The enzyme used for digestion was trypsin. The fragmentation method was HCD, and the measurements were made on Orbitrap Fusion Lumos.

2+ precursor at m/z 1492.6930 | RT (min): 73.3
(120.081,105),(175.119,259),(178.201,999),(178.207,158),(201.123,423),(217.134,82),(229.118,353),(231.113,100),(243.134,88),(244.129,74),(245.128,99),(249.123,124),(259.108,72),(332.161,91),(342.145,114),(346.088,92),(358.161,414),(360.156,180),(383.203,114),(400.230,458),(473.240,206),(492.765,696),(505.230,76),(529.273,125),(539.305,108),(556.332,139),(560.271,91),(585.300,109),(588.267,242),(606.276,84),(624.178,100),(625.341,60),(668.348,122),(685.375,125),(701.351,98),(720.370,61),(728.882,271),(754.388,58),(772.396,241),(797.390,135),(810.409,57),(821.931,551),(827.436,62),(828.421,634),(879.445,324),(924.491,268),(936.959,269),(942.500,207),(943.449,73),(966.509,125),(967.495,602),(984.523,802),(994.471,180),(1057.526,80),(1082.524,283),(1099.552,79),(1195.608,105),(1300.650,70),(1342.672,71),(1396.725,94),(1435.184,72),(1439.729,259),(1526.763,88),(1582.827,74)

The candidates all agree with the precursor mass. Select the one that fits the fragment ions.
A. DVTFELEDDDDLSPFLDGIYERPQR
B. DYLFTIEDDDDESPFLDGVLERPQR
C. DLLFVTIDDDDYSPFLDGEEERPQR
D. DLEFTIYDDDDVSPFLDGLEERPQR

Answer: D
Matched b and y ions stand at 5 for A, 9 for B, 7 for C and 17 for D.

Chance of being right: 99%
Peaks accounted for: {"F immonium": 120.081, "y1": 175.119, "a2": 201.123, "internal-PF-CO": 217.134, "b2": 229.118, "internal-FT-H2O": 231.113, "internal-LE": 243.134, "internal-PF": 245.128, "internal-FT": 249.123, "internal-SPF": 332.161, "internal-DDD": 346.088, "b3": 358.161, "y3-NH3": 383.203, "y3": 400.230, "internal-PFLD": 473.240, "b4": 505.230, "y4-NH3": 539.305, "y4": 556.332, "b5-H2O": 588.267, "b5": 606.276, "y5-NH3": 668.348, "y5": 685.375, "b6-H2O": 701.351, "y12-NH3²⁺": 720.370, "y12²⁺": 728.882, "y13²⁺": 772.396, "y6-NH3": 797.390, "y14²⁺": 821.931, "y15²⁺": 879.445, "y16²⁺": 936.959, "y8-H2O": 966.509, "y8-NH3": 967.495, "y8": 984.523, "y17²⁺": 994.471, "y9-NH3": 1082.524, "y9": 1099.552, "y10-NH3": 1195.608, "y11-NH3": 1342.672, "y24²⁺": 1435.184, "y12-NH3": 1439.729, "y13-NH3": 1526.763}